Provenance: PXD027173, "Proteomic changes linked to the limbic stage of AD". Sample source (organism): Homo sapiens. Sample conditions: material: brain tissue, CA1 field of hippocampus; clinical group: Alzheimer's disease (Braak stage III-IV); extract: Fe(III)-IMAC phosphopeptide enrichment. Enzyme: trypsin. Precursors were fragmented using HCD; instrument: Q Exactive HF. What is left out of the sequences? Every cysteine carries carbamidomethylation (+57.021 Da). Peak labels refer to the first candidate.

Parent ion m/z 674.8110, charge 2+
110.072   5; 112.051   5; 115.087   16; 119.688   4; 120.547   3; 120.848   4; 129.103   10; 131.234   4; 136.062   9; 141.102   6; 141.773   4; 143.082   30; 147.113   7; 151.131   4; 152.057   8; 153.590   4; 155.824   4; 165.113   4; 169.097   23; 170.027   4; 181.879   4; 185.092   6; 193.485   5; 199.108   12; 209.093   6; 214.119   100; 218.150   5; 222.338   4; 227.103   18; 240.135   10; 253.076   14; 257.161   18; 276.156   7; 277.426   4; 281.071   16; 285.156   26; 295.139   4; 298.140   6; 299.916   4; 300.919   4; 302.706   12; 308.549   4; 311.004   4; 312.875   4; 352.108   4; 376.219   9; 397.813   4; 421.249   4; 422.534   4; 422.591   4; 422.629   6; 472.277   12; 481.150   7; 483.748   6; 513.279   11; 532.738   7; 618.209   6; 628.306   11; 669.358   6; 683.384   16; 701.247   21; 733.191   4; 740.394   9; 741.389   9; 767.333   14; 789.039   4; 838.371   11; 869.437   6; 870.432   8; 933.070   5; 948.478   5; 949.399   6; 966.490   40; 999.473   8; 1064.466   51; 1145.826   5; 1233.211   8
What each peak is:
147.11 y1 +K
276.16 y2 +E
472.28 y4 +PV
767.33 y7 +GAS[Phospho]
838.37 y8 +A
1064.47 y10 +PE
532.74 y10 2+
143.08 b2 +AA
214.12 b3 +A
285.16 b4 +A
129.10 y1-H2O
669.36 y7-H3PO4
740.39 y8-H3PO4
869.44 y9-H3PO4
949.40 y9-H2O
966.49 y10-H3PO4
483.75 y10-H3PO4 2+
115.09 a2
257.16 a4
141.10 internal AP-CO
169.10 internal AP
199.11 internal PE-CO
209.09 internal PE-H2O
227.10 internal PE
240.14 internal AAP
298.14 internal APE
Best hit: AAAAPEAGAS[Phospho]PVEK, probability 99%
Modifications: phosphorylation on S10; Chemical formula: C54H90N15O23P; Calculated mass: 1347.6072 Da; Matched intensity: 59%; Cleavages seen: 8 of 13; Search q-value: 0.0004; Source protein: Myristoylated alanine-rich C-kinase substrate (MARCKS, P29966); Specificity: one end was not made by the enzyme